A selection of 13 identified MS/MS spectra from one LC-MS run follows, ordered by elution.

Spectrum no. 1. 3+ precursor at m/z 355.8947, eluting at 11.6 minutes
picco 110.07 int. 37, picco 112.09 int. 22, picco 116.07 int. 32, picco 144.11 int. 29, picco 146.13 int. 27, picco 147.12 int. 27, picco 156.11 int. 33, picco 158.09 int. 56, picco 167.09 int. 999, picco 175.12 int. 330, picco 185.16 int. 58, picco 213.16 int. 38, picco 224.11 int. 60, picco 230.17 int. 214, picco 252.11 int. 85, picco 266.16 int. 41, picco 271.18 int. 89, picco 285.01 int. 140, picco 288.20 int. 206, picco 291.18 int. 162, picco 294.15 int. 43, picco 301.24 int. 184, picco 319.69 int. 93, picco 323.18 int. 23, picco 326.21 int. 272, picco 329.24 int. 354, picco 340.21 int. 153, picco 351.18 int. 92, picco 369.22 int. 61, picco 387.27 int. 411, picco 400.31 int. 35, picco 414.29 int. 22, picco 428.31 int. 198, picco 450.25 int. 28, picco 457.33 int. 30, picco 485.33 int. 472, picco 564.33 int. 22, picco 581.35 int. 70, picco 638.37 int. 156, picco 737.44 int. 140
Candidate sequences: {"[TMT6plex]-VVGH[Carbamidomethyl]VLR": "strong, 90%"}
Calculated mass: 1064.6658 Da; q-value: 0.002
Assigned peaks: 110.07 Imm-H; 112.09 Imm-R-NH3; 158.09 y1-NH3; 175.12 y1; 185.16 VL-CO internal; 213.16 VL internal; 224.11 GH[Carbamidomethyl]-CO internal; 230.17 intact tag; 252.11 GH[Carbamidomethyl] internal; 266.16 H[Carbamidomethyl]V-CO internal; 271.18 y2-NH3; 288.20 y2; 291.18 y4^2+; 294.15 H[Carbamidomethyl]V internal; 301.24 a1; 319.69 y5^2+; 329.24 b1; 340.21 b4^2+; 351.18 VGH[Carbamidomethyl] internal; 369.22 y6^2+; 387.27 y3; 400.31 a2; 428.31 b2; 450.25 VGH[Carbamidomethyl]V internal; 457.33 a3; 485.33 b3; 564.33 y4-NH3; 581.35 y4; 638.37 y5; 737.44 y6

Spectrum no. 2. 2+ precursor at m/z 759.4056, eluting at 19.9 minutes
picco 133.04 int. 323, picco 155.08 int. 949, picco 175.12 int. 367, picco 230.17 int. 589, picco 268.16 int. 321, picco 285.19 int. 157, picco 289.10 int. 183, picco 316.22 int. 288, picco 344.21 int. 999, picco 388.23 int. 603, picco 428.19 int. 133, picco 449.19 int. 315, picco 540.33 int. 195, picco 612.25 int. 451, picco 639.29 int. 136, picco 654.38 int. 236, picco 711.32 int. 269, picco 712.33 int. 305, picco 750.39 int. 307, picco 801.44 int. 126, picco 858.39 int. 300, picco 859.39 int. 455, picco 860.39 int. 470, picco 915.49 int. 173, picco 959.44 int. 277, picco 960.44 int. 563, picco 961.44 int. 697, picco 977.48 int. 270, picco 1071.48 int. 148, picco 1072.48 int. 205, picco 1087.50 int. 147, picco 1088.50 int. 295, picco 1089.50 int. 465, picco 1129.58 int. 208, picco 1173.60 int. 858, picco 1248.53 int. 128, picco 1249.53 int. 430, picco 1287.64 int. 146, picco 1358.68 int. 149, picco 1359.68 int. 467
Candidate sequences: {"[TMT6plex]-NPVNFNVDNVR as its M+1 isotope": "very strong, 99%"}
Calculated mass: 1515.7997 Da; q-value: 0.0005
Assigned peaks: 175.12 y1; 230.17 intact tag; 316.22 a1; 344.21 b1; 388.23 y3; 540.33 b3; 654.38 b4; 750.39 precursor-NH3^2+; 801.44 b5; 915.49 b6; 977.48 y8; 1129.58 b8; 1173.60 y10

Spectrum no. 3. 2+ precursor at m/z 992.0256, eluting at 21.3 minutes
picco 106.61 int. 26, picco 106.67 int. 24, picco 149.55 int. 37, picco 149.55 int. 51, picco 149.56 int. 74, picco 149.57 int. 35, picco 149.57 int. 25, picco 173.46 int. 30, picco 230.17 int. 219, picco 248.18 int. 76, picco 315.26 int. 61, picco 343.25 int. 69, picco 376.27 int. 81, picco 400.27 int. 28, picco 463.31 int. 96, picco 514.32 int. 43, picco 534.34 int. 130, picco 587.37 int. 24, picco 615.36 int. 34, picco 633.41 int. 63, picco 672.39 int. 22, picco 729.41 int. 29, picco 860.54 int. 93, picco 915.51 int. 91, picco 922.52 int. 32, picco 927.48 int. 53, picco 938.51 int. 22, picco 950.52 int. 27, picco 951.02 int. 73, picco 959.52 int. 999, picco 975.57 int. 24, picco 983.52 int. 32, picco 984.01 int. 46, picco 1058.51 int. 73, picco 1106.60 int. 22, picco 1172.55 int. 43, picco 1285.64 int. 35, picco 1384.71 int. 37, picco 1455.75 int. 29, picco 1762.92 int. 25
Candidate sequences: {"[TMT6plex]-IGNTGGM[Oxidation]MDNIVASK[TMT6plex] as its M+1 isotope": "strong, 95%"}
Calculated mass: 1981.0378 Da; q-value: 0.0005
Assigned peaks: 230.17 intact tag; 315.26 a1; 343.25 b1; 376.27 y1; 400.27 b2; 463.31 y2; 514.32 b3; 534.34 y3; 587.37 a4; 615.36 b4; 633.41 y4; 672.39 b5; 729.41 b6; 860.54 y6; 959.52 precursor-CH4SO^2+; 975.57 y7; 1058.51 b9-CH4SO; 1106.60 y8; 1172.55 b10-CH4SO; 1285.64 b11-CH4SO; 1384.71 b12-CH4SO; 1455.75 b13-CH4SO

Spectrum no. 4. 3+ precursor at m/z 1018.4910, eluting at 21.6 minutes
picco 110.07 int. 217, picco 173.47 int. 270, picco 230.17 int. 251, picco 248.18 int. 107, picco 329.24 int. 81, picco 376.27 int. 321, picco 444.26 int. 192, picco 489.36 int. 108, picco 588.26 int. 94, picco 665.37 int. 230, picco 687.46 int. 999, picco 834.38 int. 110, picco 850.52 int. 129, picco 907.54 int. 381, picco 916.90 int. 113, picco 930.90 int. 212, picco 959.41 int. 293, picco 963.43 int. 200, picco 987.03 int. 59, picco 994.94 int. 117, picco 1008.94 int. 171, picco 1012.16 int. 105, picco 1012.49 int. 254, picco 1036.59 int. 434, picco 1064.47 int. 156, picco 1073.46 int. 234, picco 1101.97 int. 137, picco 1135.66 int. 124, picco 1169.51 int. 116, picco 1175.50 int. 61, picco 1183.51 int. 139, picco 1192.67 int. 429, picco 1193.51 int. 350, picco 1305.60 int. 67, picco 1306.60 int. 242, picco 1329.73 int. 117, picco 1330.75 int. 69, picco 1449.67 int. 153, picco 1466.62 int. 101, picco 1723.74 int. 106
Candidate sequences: {"[TMT6plex]-VDC[Carbamidomethyl]TEETELC[Carbamidomethyl]QEHGVEGYPTLK[TMT6plex] as its M+1 isotope": "very strong, 99%"}
Calculated mass: 3051.4571 Da; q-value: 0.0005
Assigned peaks: 110.07 Imm-H; 230.17 intact tag; 329.24 b1; 376.27 y1; 444.26 b2; 489.36 y2; 665.37 y10^2+; 687.46 y4; 834.38 b5; 850.52 y5; 907.54 y6; 930.90 b13^2+; 959.41 b14^2+; 963.43 b6; 1008.94 b15^2+; 1012.16 precursor-H2O^3+; 1012.49 precursor-NH3^3+; 1036.59 y7; 1064.47 b7; 1073.46 b16^2+; 1101.97 b17^2+; 1135.66 y8; 1175.50 b8-H2O; 1183.51 b18^2+; 1192.67 y9; 1193.51 b8; 1306.60 b9; 1329.73 y10; 1466.62 b10; 1723.74 b12

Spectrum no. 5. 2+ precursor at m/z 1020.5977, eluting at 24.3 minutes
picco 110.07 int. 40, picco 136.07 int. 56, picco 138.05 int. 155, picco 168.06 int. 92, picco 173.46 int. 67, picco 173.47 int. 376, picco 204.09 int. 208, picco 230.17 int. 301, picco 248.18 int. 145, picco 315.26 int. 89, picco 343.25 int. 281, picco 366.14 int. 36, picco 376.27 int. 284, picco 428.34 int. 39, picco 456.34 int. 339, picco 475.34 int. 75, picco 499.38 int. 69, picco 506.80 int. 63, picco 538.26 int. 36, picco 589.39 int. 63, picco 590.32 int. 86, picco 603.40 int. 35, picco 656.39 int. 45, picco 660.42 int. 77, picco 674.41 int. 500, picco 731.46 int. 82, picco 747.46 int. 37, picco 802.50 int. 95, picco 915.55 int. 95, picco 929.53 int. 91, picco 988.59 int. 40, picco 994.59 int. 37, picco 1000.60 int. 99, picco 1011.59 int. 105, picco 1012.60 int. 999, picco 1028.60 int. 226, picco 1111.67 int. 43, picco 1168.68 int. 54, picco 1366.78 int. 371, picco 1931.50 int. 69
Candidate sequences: {"[TMT6plex]-IIW[Dioxidation]PTGVPPAGSQVK[TMT6plex]": "strong, 90%"}
Calculated mass: 2039.1821 Da; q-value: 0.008
Assigned peaks: 230.17 intact tag; 315.26 a1; 343.25 b1; 376.27 y1; 428.34 a2; 456.34 b2; 475.34 y2; 506.80 y8^2+; 538.26 PPAGSQ internal; 603.40 y3; 656.39 b3-H2O; 674.41 b3; 747.46 y5; 915.55 y7; 929.53 b6; 994.59 y8-H2O; 1000.60 a7; 1011.59 precursor-H2O^2+; 1012.60 y8; 1028.60 b7; 1111.67 y9; 1168.68 y10; 1366.78 y12

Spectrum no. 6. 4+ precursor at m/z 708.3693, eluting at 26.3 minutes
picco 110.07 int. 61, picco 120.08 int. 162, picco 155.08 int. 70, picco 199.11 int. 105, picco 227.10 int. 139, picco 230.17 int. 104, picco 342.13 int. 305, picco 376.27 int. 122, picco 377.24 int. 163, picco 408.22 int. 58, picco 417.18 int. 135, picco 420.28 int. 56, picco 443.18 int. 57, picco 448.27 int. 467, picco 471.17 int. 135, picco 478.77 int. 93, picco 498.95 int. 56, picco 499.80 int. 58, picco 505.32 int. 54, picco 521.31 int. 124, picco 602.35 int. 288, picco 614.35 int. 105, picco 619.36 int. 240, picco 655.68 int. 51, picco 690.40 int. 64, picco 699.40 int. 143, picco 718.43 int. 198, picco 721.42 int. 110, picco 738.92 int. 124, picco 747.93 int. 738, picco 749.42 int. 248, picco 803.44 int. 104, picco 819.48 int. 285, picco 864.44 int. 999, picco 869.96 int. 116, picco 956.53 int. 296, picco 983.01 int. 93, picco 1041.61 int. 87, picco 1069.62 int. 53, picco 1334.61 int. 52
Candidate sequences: {"[TMT6plex]-FAPGFDPEDEPGLGTIHTVNEK[TMT6plex] as its M+2 isotope": "very strong, 99%"}
Calculated mass: 2827.4434 Da; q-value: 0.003
Assigned peaks: 110.07 Imm-H; 120.08 Imm-F; 155.08 PG internal; 199.11 PE-CO internal; 227.10 PE internal; 230.17 intact tag; 342.13 DPE internal; 376.27 y1; 377.24 b1; 417.18 PGFD internal; 420.28 a2; 448.27 b2; 471.17 PEDE internal; 478.77 y6^2+; 498.95 y12^3+; 505.32 y2; 602.35 b4; 614.35 y9^2+; 619.36 y3; 655.68 y16^3+; 690.40 y11-H2O^2+; 699.40 y11^2+; 718.43 y4; 721.42 a5; 738.92 y12-H2O^2+; 747.93 y12^2+; 749.42 b5; 803.44 y13-H2O^2+; 819.48 y5; 864.44 b6; 869.96 y14^2+; 956.53 y6; 983.01 y16^2+; 1069.62 y7; 1334.61 b10

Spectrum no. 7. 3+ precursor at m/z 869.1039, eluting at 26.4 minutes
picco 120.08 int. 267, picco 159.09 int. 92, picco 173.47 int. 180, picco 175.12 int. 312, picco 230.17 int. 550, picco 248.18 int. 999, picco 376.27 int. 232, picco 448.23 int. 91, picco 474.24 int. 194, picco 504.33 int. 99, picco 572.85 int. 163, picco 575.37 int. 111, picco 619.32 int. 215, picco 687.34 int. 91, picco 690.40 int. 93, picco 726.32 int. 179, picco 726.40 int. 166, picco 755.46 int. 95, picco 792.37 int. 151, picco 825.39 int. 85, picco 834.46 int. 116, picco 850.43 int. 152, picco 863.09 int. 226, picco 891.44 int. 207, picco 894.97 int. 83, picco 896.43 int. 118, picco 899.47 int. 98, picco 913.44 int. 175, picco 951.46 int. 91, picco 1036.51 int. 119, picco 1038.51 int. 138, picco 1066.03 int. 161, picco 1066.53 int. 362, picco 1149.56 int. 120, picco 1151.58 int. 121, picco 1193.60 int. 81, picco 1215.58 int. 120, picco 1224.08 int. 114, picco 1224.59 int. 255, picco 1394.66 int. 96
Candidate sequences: {"[TMT6plex]-EDGFNVFLSEAPRPEGAPASER as its M+1 isotope": "strong, 90%"}
Calculated mass: 2603.2819 Da; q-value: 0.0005
Assigned peaks: 120.08 Imm-F; 175.12 y1; 230.17 intact tag; 474.24 b2; 619.32 y12^2+; 687.34 y7; 792.37 b5; 863.09 precursor-NH3^3+; 891.44 b6; 913.44 y9; 1038.51 b7; 1066.03 y20^2+; 1066.53 y20^2+ 13C; 1149.56 y11-NH3; 1215.58 b21^2+

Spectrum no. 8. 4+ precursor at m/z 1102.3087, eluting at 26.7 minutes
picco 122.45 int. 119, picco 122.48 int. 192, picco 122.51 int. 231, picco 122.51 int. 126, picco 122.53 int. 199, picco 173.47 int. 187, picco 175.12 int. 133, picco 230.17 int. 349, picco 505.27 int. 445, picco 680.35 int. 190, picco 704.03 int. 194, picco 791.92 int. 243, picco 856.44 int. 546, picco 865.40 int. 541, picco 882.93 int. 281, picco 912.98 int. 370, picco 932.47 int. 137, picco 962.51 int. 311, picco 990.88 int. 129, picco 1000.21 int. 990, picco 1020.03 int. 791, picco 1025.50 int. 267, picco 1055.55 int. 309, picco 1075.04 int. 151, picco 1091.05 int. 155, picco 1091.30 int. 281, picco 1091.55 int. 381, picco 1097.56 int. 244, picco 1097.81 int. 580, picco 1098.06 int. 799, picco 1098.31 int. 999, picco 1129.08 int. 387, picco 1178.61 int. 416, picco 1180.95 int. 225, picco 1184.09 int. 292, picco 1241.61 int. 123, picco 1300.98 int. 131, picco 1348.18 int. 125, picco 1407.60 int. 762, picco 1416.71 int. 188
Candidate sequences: {"[TMT6plex]-GTGFGVRPTANTGHELVDAFVWVK[TMT6plex]PGGESDGTSDTSAAR as its M+1 isotope": "strong, 90%"}
Calculated mass: 4404.2140 Da; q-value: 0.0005
Assigned peaks: 175.12 y1; 230.17 intact tag; 505.27 y5; 680.35 b18^3+; 704.03 b19^3+; 791.92 b14^2+; 856.44 b15^2+; 865.40 y9; 882.93 y16^2+; 912.98 b16^2+; 932.47 y17^2+; 962.51 b17^2+; 1000.21 b24^3+; 1020.03 b18^2+; 1025.50 y18^2+; 1055.55 b19^2+; 1075.04 y19^2+; 1097.56 precursor-H2O^4+; 1097.81 precursor-NH3^4+; 1098.06 precursor-NH3^4+ 13C; 1098.31 precursor-NH3^4+ 13C2; 1129.08 b20^2+; 1178.61 b21^2+; 1180.95 b30^3+; 1184.09 y21^2+; 1241.61 y22^2+; 1300.98 b34^3+; 1407.60 y15

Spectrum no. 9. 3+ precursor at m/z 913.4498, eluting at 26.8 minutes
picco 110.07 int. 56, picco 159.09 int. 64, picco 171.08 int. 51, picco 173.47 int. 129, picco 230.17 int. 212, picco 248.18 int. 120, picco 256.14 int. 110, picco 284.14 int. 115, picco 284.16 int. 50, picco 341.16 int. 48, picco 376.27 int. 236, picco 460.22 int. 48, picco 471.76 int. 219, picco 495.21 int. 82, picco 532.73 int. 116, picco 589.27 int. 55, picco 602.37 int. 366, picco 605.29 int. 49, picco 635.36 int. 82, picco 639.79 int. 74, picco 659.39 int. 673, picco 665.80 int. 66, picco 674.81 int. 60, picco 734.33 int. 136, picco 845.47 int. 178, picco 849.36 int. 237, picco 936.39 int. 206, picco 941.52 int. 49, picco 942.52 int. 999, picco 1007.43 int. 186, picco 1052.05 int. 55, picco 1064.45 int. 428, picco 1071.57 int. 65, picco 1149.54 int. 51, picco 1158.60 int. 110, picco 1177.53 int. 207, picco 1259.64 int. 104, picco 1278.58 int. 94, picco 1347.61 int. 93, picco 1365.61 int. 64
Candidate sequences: {"[TMT6plex]-QSC[Carbamidomethyl]EN[Deamidated]SAGLTSLTSEPWGPEK[TMT6plex] as its M+1 isotope": "strong, 90%"}
Calculated mass: 2736.3318 Da
Assigned peaks: 159.09 Imm-W; 230.17 intact tag; 256.14 PW-CO internal; 284.14 PW internal; 341.16 PWG internal; 376.27 y1; 471.76 y6^2+; 602.37 y3; 605.29 b3; 659.39 y4; 734.33 b4; 845.47 y5; 849.36 b5; 936.39 b6; 942.52 y6; 1007.43 b7; 1064.45 b8; 1071.57 y7; 1149.54 a9; 1158.60 y8; 1177.53 b9; 1259.64 y9; 1278.58 b10; 1347.61 b11-H2O; 1365.61 b11

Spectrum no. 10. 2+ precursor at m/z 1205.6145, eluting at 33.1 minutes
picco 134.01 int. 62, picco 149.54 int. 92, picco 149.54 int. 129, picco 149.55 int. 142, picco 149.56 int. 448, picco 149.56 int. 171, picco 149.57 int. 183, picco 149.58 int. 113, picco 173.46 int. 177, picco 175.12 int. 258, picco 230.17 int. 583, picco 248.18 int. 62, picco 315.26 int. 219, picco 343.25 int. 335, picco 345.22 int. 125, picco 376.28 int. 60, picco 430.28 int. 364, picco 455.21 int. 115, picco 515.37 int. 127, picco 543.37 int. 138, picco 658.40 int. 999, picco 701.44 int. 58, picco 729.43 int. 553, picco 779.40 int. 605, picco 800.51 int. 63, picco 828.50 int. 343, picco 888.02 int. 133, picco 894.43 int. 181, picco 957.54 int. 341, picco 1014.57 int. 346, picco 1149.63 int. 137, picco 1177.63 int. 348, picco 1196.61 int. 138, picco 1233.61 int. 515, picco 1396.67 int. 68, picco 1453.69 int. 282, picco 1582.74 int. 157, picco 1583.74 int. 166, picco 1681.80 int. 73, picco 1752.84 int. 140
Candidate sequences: {"[TMT6plex]-LSIN[Deamidated]AVEGYPLEDFSAEAVR": "very strong, 99%"}
Calculated mass: 2409.2267 Da; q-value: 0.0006
Assigned peaks: 175.12 y1; 230.17 intact tag; 315.26 a1; 343.25 b1; 345.22 y3; 430.28 b2; 455.21 PLED internal; 515.37 a3; 543.37 b3; 658.40 b4; 701.44 a5; 729.43 b5; 779.40 y7; 800.51 a6; 828.50 b6; 894.43 y8; 957.54 b7; 1014.57 b8; 1149.63 a9; 1177.63 b9; 1196.61 precursor-H2O^2+; 1233.61 y11; 1396.67 y12; 1453.69 y13; 1582.74 y14; 1583.74 y14 13C; 1681.80 y15; 1752.84 y16

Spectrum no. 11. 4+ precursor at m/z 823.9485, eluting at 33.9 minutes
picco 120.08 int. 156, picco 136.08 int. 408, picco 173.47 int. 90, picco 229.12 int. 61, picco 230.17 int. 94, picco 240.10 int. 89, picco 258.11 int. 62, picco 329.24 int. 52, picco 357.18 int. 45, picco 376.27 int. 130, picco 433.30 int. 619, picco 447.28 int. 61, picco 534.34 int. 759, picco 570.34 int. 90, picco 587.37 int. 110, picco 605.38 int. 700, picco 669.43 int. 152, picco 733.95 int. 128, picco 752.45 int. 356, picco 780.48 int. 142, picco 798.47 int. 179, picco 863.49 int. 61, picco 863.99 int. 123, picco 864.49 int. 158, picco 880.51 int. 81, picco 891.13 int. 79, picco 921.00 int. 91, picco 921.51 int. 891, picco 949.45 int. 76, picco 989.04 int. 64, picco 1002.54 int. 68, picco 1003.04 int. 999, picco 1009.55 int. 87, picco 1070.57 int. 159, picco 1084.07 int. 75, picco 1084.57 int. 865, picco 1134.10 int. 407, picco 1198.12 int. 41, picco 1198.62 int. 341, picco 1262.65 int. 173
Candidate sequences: {"[TMT6plex]-VGPSPLLSK[TMT6plex]EEM[Oxidation]DYYVEQFATGK[TMT6plex] as its M+1 isotope": "strong, 90%"}
Calculated mass: 3290.7353 Da; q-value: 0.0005
Assigned peaks: 120.08 Imm-F; 136.08 Imm-Y; 229.12 VE internal; 230.17 intact tag; 240.10 EQ-H2O internal; 258.11 EQ internal; 329.24 b1; 357.18 VEQ internal; 376.27 y1; 433.30 y2; 534.34 y3; 570.34 b4; 587.37 y4-H2O; 605.38 y4; 669.43 b9^2+; 733.95 b10^2+; 752.45 y5; 780.48 b6; 798.47 b11^2+; 863.49 y6-NH3; 864.49 y6-NH3 13C; 880.51 y6; 1009.55 y7

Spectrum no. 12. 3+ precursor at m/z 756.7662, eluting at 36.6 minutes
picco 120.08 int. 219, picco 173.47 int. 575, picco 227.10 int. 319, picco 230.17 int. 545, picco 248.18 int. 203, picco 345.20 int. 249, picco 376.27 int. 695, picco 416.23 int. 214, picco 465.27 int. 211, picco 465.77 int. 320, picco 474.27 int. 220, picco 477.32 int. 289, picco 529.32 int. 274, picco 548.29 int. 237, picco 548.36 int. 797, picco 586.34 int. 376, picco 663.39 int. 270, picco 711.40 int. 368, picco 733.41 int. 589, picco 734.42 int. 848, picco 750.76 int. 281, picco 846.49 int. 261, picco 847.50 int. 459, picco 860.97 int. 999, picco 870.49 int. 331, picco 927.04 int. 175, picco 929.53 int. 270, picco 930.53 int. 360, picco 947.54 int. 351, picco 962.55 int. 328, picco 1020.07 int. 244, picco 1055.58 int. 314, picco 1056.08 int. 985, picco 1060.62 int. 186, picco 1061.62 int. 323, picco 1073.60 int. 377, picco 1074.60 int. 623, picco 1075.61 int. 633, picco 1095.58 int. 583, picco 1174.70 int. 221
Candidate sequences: {"[TMT6plex]-DAIGFITLLPEIADATK[TMT6plex] with a sodium ion in place of a proton (+21.982 Da) (unlocalised)": "strong, 90%"}
Assigned peaks: 120.08 Imm-F; 230.17 intact tag; 345.20 b1; 376.27 y1; 416.23 b2; 477.32 y2; 529.32 b3; 548.29 y8^2+; 548.36 y3; 586.34 b4; 663.39 y4; 733.41 b5; 734.42 y5; 750.76 precursor-H2O^3+; 846.49 b6; 847.50 y6; 870.49 y14^2+; 927.04 y15^2+; 929.53 b7-H2O; 947.54 b7; 962.55 y16^2+; 1060.62 b8; 1095.58 y8

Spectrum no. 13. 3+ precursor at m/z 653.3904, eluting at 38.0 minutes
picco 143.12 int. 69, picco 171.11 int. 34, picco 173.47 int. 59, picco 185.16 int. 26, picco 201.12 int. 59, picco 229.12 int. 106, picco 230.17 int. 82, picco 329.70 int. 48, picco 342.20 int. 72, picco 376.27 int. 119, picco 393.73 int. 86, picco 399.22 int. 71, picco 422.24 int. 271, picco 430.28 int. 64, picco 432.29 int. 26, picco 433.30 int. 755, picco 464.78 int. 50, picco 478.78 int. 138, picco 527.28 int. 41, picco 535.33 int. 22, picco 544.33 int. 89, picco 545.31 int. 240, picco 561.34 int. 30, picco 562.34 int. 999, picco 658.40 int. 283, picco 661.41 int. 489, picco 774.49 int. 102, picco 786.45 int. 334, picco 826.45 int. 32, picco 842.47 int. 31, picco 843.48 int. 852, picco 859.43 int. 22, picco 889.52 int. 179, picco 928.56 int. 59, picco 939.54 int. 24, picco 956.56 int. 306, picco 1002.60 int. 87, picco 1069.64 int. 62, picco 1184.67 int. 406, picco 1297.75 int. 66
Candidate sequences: {"[TMT6plex]-SIN[Deamidated]LQGILDLVEGK[TMT6plex]": "very strong, 99%"}
Calculated mass: 1957.1501 Da; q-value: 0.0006
Assigned peaks: 143.12 GI-CO internal; 171.11 GI internal; 201.12 IN[Deamidated]-CO internal; 229.12 IN[Deamidated] internal; 230.17 intact tag; 342.20 IN[Deamidated]L internal; 376.27 y1; 399.22 GILD internal; 430.28 b2; 433.30 y2; 544.33 y3-H2O; 545.31 b3; 562.34 y3; 658.40 b4; 661.41 y4; 774.49 y5; 786.45 b5; 826.45 b6-NH3; 843.48 b6; 889.52 y6; 928.56 a7; 939.54 b7-NH3; 956.56 b7; 1002.60 y7; 1069.64 b8; 1184.67 b9; 1297.75 b10

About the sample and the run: Source organism: Thermochaetoides thermophila. Conditions of this sample: strain: CGMCC 3.17990; material: mycelium; medium: CCM medium; time: 3 days growth; temperature: 30, 50 and 55 °C mixed in one TMT set; fraction: 9. Protein digestion was performed with trypsin. Acquired on Q Exactive Plus with HCD.